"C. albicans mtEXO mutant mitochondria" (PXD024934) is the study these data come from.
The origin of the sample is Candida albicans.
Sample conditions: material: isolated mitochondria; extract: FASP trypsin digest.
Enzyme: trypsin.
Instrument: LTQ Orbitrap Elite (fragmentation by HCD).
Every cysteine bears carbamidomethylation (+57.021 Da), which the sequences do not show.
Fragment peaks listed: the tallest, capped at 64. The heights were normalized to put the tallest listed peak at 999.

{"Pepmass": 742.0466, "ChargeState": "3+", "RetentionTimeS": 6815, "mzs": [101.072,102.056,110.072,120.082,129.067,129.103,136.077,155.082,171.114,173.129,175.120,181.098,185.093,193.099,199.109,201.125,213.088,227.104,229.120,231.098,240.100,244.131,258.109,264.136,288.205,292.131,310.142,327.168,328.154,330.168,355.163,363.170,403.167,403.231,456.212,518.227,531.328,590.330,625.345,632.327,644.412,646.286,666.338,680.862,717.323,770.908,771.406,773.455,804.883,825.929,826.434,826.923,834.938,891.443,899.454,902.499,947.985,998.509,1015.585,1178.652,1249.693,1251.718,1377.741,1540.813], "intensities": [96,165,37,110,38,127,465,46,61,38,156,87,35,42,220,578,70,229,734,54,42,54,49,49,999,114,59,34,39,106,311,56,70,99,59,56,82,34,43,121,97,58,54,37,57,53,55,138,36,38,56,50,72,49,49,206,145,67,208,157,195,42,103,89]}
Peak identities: 288.205 = y2; 229.120 = b2; 201.125 = a2; 136.077 = Imm-Y; 355.163 = int PEQ; 227.104 = int PE; 199.109 = int TP; 1015.585 = y8; 902.499 = y7; 1249.693 = y10; 102.056 = Imm-E; 1178.652 = y9; 175.120 = y1; 947.985 = y15 2+; 773.455 = y6; 632.327 = y15 3+; 292.131 = int QY; 330.168 = b3; 1377.741 = y11; 403.231 = y3; 644.412 = y5; 101.072 = Imm-Q; 1540.813 = y12; 181.098 = int TP-H2O; 531.328 = y4; 834.938 = y13 2+; 213.088 = int ET-H2O; 998.509 = y16 2+; 171.114 = int TP-CO; 310.142 = int ETP-H2O; 456.212 = int TPEQ; 646.286 = int PEQYQ; 717.323 = int PEQYQA; 518.227 = int PEQY; 363.170 = int YQA; 826.434 = y13-NH3 2+; 771.406 = y12 2+ M+1; 231.098 = int ET; 244.131 = int KD; 770.908 = y12 2+; 264.136 = int QY-CO; 258.109 = int EQ; 899.454 = y14 2+; 625.345 = y10 2+; 240.100 = int EQ-H2O; 328.154 = int ETP; 825.929 = y13-H2O 2+; 680.862 = y11-NH3 2+
Rank 1: VETPEQYQAYLEELKDIR (99%)
Elemental formula: C99H154N24O34; Theoretical neutral mass: 2223.1059 Da; Protein match: Cytochrome c oxidase subunit 6, mitochondrial (COX6, A0A1D8PH08); Species: Candida albicans; Precursor neutral mass: 2223.118 Da